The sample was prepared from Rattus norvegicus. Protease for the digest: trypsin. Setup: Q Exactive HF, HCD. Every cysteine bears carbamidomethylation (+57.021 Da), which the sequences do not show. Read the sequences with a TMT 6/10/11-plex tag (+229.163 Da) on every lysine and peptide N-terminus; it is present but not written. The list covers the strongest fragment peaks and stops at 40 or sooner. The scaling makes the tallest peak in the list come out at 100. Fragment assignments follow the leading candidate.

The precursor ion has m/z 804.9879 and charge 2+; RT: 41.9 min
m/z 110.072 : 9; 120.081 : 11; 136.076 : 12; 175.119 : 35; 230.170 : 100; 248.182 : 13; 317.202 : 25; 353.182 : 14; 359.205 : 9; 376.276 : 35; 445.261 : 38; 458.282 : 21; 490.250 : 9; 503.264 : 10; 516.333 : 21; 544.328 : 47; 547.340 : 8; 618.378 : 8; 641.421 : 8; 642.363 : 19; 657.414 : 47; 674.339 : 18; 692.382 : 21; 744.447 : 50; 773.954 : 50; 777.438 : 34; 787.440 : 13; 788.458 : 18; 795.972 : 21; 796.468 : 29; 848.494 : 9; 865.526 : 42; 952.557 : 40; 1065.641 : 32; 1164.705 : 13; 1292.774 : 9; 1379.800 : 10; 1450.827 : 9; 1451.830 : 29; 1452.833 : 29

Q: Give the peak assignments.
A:
175.119  y1
865.526  y8
952.557  y9
1065.641  y10
1164.705  y11
1292.774  y12
317.202  b1
445.261  b2
544.328  b3
657.414  b4
744.447  b5
848.494  y8-NH3
516.333  a3
796.468  precursor-NH3 2+
230.170  cleaved tag

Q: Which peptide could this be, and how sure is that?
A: SQVISPPLAQAIR
Confidence: confident
Other contenders: nothing close

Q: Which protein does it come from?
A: Solute carrier family 25 member 3 (Tmpo, A0A8I6AFR4), residues 364 to 376.

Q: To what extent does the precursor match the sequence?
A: Calculated m/z: 804.9854; error: +3.1 ppm.